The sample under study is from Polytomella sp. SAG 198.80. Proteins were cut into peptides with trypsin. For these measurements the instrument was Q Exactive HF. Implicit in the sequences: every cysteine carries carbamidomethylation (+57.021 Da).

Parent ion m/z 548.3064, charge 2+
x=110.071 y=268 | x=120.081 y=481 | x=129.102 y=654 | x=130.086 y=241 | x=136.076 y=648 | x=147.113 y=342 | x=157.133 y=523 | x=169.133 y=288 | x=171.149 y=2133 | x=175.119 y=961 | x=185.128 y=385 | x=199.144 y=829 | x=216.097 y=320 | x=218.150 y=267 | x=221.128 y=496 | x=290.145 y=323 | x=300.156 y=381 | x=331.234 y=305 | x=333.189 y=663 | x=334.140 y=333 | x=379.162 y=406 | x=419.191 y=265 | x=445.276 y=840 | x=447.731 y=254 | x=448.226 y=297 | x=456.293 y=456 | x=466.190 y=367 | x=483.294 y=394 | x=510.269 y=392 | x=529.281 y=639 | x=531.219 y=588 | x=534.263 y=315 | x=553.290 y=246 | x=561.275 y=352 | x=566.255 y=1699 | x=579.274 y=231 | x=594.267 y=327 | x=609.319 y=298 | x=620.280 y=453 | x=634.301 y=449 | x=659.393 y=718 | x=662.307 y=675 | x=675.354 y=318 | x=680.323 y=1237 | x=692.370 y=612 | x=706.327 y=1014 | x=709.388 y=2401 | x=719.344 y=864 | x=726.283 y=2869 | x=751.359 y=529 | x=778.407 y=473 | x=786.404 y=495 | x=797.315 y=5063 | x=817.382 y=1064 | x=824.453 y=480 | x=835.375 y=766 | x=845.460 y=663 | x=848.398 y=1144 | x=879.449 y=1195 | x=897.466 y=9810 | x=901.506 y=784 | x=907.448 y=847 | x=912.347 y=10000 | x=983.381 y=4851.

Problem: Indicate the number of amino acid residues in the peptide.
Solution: It contains 10 residues.

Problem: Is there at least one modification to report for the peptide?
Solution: No, there is none to report.

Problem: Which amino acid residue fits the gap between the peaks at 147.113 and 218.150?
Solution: Gap 71.037: alanine (A), residue mass 71.037.

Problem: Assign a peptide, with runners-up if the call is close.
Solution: VVTSYTNIAK
Conf.: 0.99

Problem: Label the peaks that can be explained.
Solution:
y8	897.466
y6	709.388
a2	171.149
y8-H2O	879.449
y4	445.276
b2	199.144
y1-H2O	129.102
imm Y	136.076
y7-H2O	778.407
internal YTN	379.162
internal SYTN	466.190
y1	147.113
y3	331.234
y2	218.150
y1-NH3	130.086
Looks chimeric with: LADACFEDR (2+, m/z 548.74): y1 175.119, b2 185.128, y2 290.145, b3 300.156, y3 419.191, b5 531.219, y4 566.255, y5 726.283, y7 912.347, y8 983.381